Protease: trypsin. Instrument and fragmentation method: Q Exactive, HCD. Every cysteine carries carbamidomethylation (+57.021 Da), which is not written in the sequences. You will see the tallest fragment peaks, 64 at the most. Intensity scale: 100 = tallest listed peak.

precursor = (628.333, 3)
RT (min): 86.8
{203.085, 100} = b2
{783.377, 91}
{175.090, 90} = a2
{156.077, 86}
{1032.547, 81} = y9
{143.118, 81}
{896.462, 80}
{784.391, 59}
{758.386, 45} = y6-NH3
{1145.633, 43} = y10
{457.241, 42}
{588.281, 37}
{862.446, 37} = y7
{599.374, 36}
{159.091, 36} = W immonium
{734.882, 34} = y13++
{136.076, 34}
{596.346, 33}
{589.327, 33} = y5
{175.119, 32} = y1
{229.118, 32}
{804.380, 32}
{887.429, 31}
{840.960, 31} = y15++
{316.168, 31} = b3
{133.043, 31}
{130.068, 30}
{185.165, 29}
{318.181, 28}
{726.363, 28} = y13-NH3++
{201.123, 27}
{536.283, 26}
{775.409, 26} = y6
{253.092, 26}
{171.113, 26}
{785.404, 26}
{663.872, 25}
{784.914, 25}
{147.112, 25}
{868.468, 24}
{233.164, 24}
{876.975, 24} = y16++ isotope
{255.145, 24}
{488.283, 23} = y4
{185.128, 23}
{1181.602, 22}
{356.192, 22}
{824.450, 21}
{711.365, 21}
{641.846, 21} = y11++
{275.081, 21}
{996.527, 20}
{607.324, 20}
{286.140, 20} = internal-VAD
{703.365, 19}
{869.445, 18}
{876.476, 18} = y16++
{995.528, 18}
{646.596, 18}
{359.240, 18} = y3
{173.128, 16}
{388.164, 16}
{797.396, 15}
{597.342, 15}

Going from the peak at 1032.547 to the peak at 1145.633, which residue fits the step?
Peak-to-peak difference 113.086; matches leucine or isoleucine (L/I), residue mass 113.084.

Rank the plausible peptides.
MAIVADHLGLSWTELAR
Assignment confidence: 99%